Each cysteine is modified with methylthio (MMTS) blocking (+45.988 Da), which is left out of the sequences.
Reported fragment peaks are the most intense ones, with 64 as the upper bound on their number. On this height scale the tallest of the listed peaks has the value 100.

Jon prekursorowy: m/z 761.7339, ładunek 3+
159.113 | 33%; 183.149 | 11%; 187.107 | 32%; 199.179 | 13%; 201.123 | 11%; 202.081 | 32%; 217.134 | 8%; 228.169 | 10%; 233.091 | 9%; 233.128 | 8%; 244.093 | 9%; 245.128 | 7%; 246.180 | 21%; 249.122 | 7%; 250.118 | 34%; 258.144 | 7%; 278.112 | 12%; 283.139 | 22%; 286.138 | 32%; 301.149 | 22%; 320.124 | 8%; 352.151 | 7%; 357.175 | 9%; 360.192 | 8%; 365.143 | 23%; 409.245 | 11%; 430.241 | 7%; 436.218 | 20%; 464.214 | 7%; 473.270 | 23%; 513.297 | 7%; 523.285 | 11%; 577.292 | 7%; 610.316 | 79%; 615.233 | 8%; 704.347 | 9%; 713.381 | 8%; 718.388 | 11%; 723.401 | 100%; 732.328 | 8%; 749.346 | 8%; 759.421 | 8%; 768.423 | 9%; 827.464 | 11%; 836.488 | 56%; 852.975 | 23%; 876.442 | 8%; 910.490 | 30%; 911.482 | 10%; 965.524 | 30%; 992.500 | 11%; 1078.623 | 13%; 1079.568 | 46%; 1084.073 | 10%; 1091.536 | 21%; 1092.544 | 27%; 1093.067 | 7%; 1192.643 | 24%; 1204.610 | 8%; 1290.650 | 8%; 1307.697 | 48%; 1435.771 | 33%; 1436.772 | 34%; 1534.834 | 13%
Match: VSNYDGLVKDINEILSNYVK 99%
Modifications: none
Monoisotopic mass: 2282.1794 Da
Share of listed intensity explained: 75%
Bonds covered: 16 of 19
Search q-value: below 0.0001
Protein's organism: Saccharomyces cerevisiae
Observed mass: 2282.180 Da
Stretches of unproven order: G6-L7, K9-D10, V19-K20
Peak annotations: 723.401: y_6; 610.316: y_5; 836.488: y_7; 1079.568: y_9; 250.118: internal NY-CO; 1436.772: y_12 13C; 159.113: a_2; 1435.771: y_12; 187.107: b_2; 286.138: internal DGL; 202.081: internal SN; 910.490: y_16++; 965.524: y_8; 1092.544: y_19++; 1192.643: y_10; 365.143: internal SNY; 852.975: y_15++; 301.149: b_3; 283.139: b_3-H2O; 246.180: y_2; 1091.536: b_10; 436.218: a_4; 1534.834: y_13; 278.112: internal NY; 718.388: y_12++; 523.285: y_4; 201.123: internal LS; 409.245: y_3; 228.169: y_2-H2O; 357.175: internal INE; 244.093: internal NE; 749.346: b_7; 759.421: y_13-NH3++; 1290.650: y_11-NH3; 1204.610: b_11; 464.214: b_4

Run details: The sample analysed here came from Saccharomyces cerevisiae. Sample conditions: material: whole cell lysate, affinity pulldown eluate; medium: YPD; time: mid-exponential phase. The peptides come from proteins digested with trypsin. The data come from Q Exactive.